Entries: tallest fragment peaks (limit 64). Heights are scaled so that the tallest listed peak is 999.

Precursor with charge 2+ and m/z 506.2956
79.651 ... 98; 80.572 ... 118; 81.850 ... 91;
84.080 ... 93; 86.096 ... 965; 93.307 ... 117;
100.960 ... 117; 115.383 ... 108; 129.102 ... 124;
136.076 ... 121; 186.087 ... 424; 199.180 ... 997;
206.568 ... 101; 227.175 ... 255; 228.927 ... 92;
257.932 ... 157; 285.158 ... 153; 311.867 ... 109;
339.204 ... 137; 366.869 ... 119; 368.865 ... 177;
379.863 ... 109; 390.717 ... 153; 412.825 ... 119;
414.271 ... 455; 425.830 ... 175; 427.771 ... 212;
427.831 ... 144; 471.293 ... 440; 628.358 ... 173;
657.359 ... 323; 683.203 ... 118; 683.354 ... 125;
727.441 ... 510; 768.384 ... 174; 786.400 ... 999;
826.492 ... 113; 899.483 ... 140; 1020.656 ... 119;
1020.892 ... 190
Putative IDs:
1. ANVVVDPAVK - high, 90%
Modifications: none
Elemental formula: C45H78N12O14
Monoisotopic mass: 1010.5760 Da
Precursor mass error: +0.6 ppm
Matched intensity: 22%
Order not shown by the fragments: A1-N2, V5-D6, P7-K10
Ion assignments: immonium K-NH3 at 84.08, y1-H2O+ at 129.10, b2+ at 186.09, b3+ at 285.16, y4+ at 414.27, y6+ at 628.36, y7+ at 727.44, y8+ at 826.49

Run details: The protease here was trypsin. Instrument: LTQ Orbitrap. Note that fragments of known charge are reported as if singly charged.